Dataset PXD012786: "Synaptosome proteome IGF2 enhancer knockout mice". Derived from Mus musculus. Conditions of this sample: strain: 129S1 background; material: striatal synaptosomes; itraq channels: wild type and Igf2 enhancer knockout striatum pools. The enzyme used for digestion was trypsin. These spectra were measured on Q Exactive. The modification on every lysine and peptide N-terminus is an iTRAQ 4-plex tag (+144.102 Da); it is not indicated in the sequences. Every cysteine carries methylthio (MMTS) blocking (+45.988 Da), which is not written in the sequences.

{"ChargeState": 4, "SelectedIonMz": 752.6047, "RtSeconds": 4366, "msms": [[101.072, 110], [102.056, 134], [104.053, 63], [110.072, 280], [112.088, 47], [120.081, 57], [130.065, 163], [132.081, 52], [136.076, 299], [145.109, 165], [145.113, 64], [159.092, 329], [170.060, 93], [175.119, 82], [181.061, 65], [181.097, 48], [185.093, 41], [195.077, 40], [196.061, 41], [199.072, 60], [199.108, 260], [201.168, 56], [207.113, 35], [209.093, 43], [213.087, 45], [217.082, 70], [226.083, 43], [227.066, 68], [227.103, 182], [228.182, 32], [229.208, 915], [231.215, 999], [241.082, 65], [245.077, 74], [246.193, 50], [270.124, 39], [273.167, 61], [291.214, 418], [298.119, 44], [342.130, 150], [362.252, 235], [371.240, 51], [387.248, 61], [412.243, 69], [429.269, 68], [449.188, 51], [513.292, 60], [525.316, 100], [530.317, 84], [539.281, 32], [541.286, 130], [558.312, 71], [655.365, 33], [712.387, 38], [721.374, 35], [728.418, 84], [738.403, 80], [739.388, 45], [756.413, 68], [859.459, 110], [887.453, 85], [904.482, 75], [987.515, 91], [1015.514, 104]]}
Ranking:
1. QREPTMQWQEDPEPEDENVYAK [90%]
Modifications: only the fixed ones; Chemical formula: C124[13C]6H195N33[15N]2O45S; Precursor error: -0.4 ppm; Backbone bonds with an ion: 10 of 21; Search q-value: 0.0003; From protein: NADH dehydrogenase [ubiquinone] 1 beta subcomplex subunit 11, mitochondrial (Ndufb11, O09111); Location: 46-67
Ion assignments:
imm(Q)	101.072
imm(E)	102.056
imm(M)	104.053
imm(R-NH3)	112.088
imm(Y)	136.076
intact tag	145.109
imm(W)	159.092
b(1)	273.167
y(1)	291.214
EDP internal	342.130
y(2)	362.252
b(2)-NH3	412.243
b(2)	429.269
y(3)	525.316
a(3)	530.317
b(3)-NH3	541.286
b(3)	558.312
b(4)	655.365
a(5)	728.418
b(5)-H2O	738.403
b(5)-NH3	739.388
b(5)	756.413
a(6)	859.459
b(6)	887.453
a(7)	987.515
b(7)	1015.514